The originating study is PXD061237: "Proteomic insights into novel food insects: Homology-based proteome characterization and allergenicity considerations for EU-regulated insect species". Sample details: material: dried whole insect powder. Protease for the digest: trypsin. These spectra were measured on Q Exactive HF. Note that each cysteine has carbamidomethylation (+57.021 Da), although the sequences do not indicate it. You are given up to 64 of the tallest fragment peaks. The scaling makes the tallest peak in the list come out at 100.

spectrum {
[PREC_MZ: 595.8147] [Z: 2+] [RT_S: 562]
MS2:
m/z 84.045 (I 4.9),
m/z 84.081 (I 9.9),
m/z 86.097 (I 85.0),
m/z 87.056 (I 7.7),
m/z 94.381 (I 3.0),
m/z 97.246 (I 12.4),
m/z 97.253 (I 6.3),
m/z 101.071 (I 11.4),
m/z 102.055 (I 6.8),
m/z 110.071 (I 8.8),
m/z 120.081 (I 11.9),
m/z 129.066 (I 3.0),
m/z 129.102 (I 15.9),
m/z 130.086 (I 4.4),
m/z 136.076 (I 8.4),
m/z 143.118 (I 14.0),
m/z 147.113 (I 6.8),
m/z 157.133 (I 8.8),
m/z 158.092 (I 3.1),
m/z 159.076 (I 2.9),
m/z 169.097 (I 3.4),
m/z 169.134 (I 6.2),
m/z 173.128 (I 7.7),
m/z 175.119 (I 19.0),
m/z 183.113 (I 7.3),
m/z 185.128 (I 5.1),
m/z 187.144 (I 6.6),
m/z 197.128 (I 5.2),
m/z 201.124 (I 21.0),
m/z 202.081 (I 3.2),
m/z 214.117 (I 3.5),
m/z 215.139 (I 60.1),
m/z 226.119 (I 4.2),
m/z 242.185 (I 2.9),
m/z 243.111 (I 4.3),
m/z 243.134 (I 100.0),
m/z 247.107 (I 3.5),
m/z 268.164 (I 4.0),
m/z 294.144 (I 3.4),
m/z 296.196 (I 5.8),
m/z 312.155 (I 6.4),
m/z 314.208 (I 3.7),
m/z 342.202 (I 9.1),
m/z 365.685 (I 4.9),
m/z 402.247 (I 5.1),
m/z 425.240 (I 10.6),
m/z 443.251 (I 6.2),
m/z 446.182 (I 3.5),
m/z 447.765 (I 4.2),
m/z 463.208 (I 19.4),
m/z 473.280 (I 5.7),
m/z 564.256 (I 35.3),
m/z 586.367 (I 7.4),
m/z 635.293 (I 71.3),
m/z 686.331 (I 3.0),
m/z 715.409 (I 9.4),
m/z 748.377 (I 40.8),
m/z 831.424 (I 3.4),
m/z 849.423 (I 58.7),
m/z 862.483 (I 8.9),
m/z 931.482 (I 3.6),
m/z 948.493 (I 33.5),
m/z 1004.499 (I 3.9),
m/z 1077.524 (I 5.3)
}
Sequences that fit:
1. LEVTLATGCAR: 99%
Modifications: only the fixed ones
Elemental formula: C49H87N15O17S
Calculated mass: 1189.6125 Da
Intensity explained: 72%
Bonds covered: 7 of 10
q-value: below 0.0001
Protein: Vitellogenin B (A0A4Y5R7W2)
Residues: 1347-1357
Neutral mass: 1189.615 Da
Order taken from the database: L1-E2, G8-A10
Matched peaks: 243.134 (b2); 86.097 (Imm-L/I); 635.293 (y6); 215.139 (a2); 849.423 (y8); 748.377 (y7); 564.256 (y5); 948.493 (y9); 201.124 (internal-VT); 463.208 (y4); 175.119 (y1); 425.240 (b4-18); 342.202 (b3); 157.133 (internal-LA-28); 173.128 (internal-VT-28); 183.113 (internal-VT-18); 102.055 (Imm-E); 443.251 (b4); 185.128 (internal-LA); 84.045 (Imm-E-18); 365.685 (y7-18^2); 314.208 (a3); 446.182 (y4-17); 158.092 (y1-17); 159.076 (internal-TG)